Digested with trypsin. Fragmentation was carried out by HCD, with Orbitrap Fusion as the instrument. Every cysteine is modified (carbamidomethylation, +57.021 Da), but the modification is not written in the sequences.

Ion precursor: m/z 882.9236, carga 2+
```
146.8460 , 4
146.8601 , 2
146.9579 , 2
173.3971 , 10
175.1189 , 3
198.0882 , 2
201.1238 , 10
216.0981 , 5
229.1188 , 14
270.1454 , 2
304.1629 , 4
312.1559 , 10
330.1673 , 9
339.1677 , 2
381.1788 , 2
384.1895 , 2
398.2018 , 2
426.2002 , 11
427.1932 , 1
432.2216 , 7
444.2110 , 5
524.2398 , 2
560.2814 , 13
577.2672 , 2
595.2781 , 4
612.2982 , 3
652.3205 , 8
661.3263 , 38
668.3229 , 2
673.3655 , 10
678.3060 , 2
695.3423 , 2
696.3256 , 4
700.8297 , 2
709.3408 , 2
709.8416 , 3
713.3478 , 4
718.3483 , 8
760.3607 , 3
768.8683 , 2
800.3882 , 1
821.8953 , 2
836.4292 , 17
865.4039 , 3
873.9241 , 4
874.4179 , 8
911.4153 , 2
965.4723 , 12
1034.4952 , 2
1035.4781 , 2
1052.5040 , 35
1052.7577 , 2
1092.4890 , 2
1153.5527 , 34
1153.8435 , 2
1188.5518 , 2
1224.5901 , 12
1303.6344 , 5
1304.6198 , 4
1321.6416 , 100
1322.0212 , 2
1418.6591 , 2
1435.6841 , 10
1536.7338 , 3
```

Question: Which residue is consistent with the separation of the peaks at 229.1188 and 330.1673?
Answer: Observed difference: 101.0485. Matching residue: threonine (T). Residue mass: 101.0477.

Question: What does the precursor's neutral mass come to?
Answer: M = (m/z − 1.00728) × 2 = 1763.833 Da.

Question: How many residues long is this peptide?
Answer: The peptide has 15 residues.

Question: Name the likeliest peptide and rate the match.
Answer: DLTNPATSEYLQQER (0.99)

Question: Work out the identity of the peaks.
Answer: 175.12 is y1, 304.16 is y2, 432.22 is y3, 560.28 is y4, 673.37 is y5, 836.43 is y6, 965.47 is y7, 1052.50 is y8, 1153.55 is y9, 1224.59 is y10, 1321.64 is y11, 661.33 is y11++, 1435.68 is y12, 718.35 is y12++, 1536.73 is y13, 768.87 is y13++, 229.12 is b2, 330.17 is b3, 444.21 is b4, 612.30 is b6, 713.35 is b7, 800.39 is b8, 1092.49 is b10, 1034.50 is y8-H2O, 1035.48 is y8-NH3, 1303.63 is y11-H2O, 1304.62 is y11-NH3, 652.32 is y11-H2O++, 1418.66 is y12-NH3, 709.34 is y12-H2O++, 760.36 is y13-NH3++, 312.16 is b3-H2O, 426.20 is b4-H2O, 524.24 is b5-NH3, 595.28 is b6-NH3, 695.34 is b7-H2O, 696.33 is b7-NH3, 911.42 is b9-H2O, 1188.55 is b11-NH3, 201.12 is a2, 873.92 is prec-H2O++, 874.42 is prec-NH3++, 198.09 is int TN-H2O, 216.10 is int TN, 270.15 is int PAT, 384.19 is int TNPA, 709.84 is y12-H2O++ 13C